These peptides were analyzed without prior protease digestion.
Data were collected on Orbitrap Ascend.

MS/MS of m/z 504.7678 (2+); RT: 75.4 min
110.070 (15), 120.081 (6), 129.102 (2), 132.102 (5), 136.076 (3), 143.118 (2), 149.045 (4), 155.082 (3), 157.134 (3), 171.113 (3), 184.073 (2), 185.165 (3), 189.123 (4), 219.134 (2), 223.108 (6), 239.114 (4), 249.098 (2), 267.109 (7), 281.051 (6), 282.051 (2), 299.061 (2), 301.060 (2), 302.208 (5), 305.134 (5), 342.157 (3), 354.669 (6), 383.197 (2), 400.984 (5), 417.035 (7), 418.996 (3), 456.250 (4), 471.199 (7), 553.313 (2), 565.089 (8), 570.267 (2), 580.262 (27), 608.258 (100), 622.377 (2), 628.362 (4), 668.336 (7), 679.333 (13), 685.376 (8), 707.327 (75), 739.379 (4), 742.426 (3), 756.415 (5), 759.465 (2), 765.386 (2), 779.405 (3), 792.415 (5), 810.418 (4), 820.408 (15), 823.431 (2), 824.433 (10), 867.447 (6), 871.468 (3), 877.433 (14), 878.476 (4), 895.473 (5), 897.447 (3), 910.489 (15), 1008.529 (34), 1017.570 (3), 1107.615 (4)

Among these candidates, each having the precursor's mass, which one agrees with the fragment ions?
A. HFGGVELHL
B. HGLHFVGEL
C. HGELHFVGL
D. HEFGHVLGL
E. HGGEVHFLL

Option D, HEFGHVLGL. The counts of b and y ions that match are 4 for A, 3 for B, 5 for C, 11 for D and 3 for E.

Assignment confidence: 0.99
Annotation: 110.070 -> imm(H), 120.081 -> imm(F), 132.102 -> y1, 171.113 -> y2-18, 189.123 -> y2, 239.114 -> a2, 249.098 -> b2-18, 267.109 -> b2, 302.208 -> y3, 342.157 -> FGH internal, 471.199 -> b4, 580.262 -> a5, 608.258 -> b5, 679.333 -> a6, 707.327 -> b6, 742.426 -> y7, 792.415 -> a7, 820.408 -> b7, 871.468 -> y8, 877.433 -> b8, 1008.529 -> precursor